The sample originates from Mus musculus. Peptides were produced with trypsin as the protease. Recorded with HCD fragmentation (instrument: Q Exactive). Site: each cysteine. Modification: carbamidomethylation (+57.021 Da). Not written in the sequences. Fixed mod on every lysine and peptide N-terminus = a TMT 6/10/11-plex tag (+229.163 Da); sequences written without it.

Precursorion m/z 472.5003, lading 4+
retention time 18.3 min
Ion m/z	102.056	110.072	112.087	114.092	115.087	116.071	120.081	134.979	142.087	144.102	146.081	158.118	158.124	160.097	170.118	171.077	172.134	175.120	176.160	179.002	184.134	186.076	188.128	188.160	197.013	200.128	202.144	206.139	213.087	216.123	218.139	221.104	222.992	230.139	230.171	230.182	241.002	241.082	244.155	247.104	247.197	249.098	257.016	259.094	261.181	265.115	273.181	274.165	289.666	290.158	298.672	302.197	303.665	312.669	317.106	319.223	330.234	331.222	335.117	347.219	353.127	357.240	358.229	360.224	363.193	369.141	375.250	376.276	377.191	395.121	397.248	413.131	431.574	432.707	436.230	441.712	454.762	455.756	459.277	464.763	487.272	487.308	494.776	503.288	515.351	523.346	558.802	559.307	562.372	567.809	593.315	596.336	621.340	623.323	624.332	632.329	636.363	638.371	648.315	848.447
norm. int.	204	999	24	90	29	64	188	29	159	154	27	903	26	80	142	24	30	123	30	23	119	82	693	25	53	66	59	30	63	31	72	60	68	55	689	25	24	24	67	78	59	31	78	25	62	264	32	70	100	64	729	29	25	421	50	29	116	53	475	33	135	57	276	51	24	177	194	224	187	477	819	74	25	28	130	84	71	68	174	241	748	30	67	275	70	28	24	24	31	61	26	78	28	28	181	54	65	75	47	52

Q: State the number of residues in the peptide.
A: It contains 12 residues.

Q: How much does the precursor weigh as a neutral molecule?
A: By the relation M = (m/z − 1.00728) × 4, M is 1885.972 Da.

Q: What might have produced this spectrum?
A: QEHEEPDGGFRK - 0.99

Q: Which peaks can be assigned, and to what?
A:
* 102.056 = E immonium
* 110.072 = H immonium
* 112.087 = R-NH3 immonium
* 120.081 = F immonium
* 230.171 = tag ion
* 303.665 = b3-H2O 2+
* 312.669 = b3 2+
* 330.234 = a1
* 358.229 = b1
* 360.224 = y4-NH3 2+
* 376.276 = y1
* 377.191 = b4 2+
* 397.248 = y5 2+
* 432.707 = b5-H2O 2+
* 441.712 = b5 2+
* 454.762 = y6 2+
* 459.277 = a2
* 487.272 = b2
* 494.776 = y7-NH3 2+
* 503.288 = y7 2+
* 515.351 = y2-NH3
* 558.802 = y8-H2O 2+
* 559.307 = y8-H2O 2+ M+1
* 567.809 = y8 2+
* 596.336 = a3
* 623.323 = y9-H2O 2+
* 624.332 = b3
* 632.329 = y9 2+

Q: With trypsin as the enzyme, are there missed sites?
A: Cleavage was missed after R11, for a total of 1.

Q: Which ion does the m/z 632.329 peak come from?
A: m/z: 632.329 | Ion: y9 2+ | Description: the last 9 residues (EEPDGGFRK), charge 2+

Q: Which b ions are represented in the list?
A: b1, b2, b3, b4 and b5.